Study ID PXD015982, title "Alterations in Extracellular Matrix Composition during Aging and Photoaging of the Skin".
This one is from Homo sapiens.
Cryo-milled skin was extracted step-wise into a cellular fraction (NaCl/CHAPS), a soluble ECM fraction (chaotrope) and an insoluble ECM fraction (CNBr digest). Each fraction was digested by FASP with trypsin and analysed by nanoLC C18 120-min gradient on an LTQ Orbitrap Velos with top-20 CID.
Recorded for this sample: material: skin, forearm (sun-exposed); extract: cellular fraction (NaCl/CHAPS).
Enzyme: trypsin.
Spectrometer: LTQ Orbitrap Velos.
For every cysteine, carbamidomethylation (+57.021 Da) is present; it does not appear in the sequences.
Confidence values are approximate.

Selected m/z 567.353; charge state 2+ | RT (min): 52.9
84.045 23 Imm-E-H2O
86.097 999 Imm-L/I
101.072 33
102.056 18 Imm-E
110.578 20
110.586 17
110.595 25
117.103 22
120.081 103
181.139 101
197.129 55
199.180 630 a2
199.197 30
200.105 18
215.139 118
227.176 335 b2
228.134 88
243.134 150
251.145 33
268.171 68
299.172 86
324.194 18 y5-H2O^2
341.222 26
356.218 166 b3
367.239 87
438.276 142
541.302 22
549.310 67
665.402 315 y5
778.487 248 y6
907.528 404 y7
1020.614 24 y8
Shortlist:
1. LLELHTYLK[+4.0251], probability 0.75
Measured neutral mass: 1132.691 Da